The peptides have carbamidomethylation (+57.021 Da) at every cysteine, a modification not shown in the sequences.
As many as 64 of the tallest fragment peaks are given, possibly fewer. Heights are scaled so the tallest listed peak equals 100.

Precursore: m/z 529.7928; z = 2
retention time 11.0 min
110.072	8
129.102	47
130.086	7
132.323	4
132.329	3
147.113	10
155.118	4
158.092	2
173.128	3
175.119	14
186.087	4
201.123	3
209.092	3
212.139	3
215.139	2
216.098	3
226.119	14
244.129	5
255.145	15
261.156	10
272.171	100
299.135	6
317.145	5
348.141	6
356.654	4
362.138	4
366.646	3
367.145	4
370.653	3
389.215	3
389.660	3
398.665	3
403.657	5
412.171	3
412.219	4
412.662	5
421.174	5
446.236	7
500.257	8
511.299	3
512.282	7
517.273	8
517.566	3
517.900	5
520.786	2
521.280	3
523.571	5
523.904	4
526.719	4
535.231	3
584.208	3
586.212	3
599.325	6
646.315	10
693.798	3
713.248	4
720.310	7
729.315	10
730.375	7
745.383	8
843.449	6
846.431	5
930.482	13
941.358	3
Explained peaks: {"y(1)": 175.119, "y(4)": 500.257, "y(5)": 599.325, "y(7)": 843.449, "y(8)": 930.482, "y(1)-NH3": 158.092, "precursor-H2O++": 520.786, "precursor-NH3++": 521.280, "immonium H": 110.072}
Proposed sequence: KSLMVHTSR
Probability: 90%
PTMs: none
Backbone bonds with an ion: 5 of 8
Source protein: 60s ribosomal protein l3 (A0A0F7SSD0)

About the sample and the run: The origin of the sample is Phaffia rhodozyma. Experimental condition: strain: CBS 6938; genotype: wild type; material: cells; time: 12 h culture; extract: K-ε-GG ubiquitin remnant peptide enrichment. The protein sample was treated with trypsin for digestion. Acquisition details: instrument Q Exactive HF-X, fragmentation HCD.